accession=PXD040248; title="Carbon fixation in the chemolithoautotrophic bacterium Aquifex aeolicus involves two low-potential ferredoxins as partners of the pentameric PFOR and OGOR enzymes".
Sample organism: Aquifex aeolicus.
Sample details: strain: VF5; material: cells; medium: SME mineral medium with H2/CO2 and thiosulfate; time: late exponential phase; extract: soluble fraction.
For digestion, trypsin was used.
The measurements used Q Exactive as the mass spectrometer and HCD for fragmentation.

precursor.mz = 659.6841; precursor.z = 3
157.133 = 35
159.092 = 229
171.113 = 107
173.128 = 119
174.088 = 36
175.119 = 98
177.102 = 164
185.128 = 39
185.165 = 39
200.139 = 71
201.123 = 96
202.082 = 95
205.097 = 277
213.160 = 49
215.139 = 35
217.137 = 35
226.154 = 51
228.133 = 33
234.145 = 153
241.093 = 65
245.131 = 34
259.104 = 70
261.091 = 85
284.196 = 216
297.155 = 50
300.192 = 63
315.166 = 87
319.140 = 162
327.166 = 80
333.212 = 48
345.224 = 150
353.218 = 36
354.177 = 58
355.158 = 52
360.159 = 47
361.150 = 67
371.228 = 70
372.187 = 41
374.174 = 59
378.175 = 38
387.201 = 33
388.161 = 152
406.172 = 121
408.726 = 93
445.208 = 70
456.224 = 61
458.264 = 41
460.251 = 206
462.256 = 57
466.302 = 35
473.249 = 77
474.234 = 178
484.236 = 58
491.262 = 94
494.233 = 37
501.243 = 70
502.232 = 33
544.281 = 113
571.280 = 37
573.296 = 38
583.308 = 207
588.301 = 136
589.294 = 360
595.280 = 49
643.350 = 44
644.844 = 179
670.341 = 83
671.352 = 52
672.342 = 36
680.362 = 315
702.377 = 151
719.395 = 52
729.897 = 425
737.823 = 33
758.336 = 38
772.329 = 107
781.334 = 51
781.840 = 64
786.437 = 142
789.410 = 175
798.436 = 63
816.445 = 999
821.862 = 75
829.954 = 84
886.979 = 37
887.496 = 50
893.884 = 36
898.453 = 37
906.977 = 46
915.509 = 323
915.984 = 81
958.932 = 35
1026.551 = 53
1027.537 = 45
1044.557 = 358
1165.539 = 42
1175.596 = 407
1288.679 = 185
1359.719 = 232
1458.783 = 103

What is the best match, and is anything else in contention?
FGNSIVALMEVPKEEVSK
Confidence: 0.99

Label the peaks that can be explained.
y(2) = 234.145; y(3) = 333.212; y(4) = 462.256; y(6) = 719.395; y(7) = 816.445; y(7) 2+ = 408.726; y(8) = 915.509; y(8) 2+ = 458.264; y(9) = 1044.557; y(10) = 1175.596; y(10) 2+ = 588.301; y(11) = 1288.679; y(11) 2+ = 644.844; y(12) = 1359.719; y(12) 2+ = 680.362; y(13) = 1458.783; y(13) 2+ = 729.897; y(14) 2+ = 786.437; y(15) 2+ = 829.954; y(16) 2+ = 886.979; b(2) = 205.097; b(3) = 319.140; b(4) = 406.172; y(7)-H2O = 798.436; y(9)-H2O = 1026.551; y(9)-NH3 = 1027.537; b(4)-H2O = 388.161; b(5)-H2O = 501.243; b(5)-NH3 = 502.232; b(7)-H2O = 671.352; a(2) = 177.102; a(4) = 378.175; internal AL-CO = 157.133; internal VA = 171.113; internal SI-CO = 173.128; internal NS-CO = 174.088; internal AL = 185.128; internal IV-CO = 185.165; internal SI = 201.123; internal NS = 202.082; internal IV = 213.160; internal LM-CO = 217.137; internal PK = 226.154; internal GNS-H2O = 241.093; internal LM = 245.131; internal GNS = 259.104; internal ME = 261.091; internal IVA = 284.196; internal NSI-H2O = 297.155; internal SIV = 300.192; internal NSI = 315.166; internal MEV = 360.159; internal SIVA = 371.228; internal GNSI = 372.187; internal LME = 374.174; internal ALME = 445.208; internal PKEEV = 583.308; internal PKEEVS = 670.341